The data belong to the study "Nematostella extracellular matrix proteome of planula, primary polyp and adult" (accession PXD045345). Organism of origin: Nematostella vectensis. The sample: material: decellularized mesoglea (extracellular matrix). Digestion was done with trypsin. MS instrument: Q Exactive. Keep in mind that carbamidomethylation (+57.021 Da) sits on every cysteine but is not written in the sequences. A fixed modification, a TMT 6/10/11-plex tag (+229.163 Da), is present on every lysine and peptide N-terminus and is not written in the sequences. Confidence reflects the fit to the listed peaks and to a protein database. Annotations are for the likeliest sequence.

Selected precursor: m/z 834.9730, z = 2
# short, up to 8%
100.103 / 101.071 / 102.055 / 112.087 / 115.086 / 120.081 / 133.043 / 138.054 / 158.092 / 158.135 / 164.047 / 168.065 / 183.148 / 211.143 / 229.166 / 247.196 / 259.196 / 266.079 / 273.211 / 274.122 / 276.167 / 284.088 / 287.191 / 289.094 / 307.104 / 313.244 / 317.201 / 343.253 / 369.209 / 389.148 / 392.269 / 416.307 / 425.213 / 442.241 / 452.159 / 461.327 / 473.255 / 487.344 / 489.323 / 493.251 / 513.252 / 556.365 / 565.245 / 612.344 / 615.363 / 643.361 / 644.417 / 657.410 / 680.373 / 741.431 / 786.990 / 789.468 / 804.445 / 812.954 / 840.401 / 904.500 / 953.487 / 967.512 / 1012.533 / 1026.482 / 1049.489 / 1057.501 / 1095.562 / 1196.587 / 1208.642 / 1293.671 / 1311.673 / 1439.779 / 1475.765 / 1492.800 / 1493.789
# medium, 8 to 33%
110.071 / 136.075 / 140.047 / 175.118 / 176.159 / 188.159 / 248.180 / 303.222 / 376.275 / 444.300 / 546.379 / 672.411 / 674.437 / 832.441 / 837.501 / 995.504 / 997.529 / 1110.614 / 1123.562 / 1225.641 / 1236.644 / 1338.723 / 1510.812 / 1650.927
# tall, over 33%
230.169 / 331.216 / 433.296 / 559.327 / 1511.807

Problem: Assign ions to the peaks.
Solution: 230.169 whole tag | 559.327 b3+ | 433.296 y2+ | 331.216 b1+ | 1123.562 b7+ | 376.275 y1+ | 546.379 y3+ | 1110.614 y7+ | 997.529 y6+ | 832.441 b5+ | 672.411 b4+ | 995.504 b6+ | 837.501 y5+ | 674.437 y4+ | 444.300 b2+ | 1236.644 b8+ | 1338.723 y9+ | 136.075 immonium Y | 1225.641 y8+ | 303.222 a1+ | 804.445 a5+ | 967.512 a6+ | 657.410 y4-NH3+ | 133.043 immonium C(cam) | 1095.562 a7+ | 452.159 internal CYQ | 101.071 immonium Q | 416.307 a2+ | 1208.642 a8+ | 1293.671 b9+ | 389.148 internal DIC | 565.245 internal ICYQ | 644.417 a4+ | 274.122 internal IC

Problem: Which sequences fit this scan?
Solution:
* TLDICYQIGK (99%)

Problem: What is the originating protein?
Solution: Uncharacterized protein (NEMVEDRAFT_v1g221185, A7T238), residues 506 to 515.

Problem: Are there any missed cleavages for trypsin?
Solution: No missed sites.

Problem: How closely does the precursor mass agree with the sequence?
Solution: Theoretical m/z 834.9734; mass error -0.5 ppm.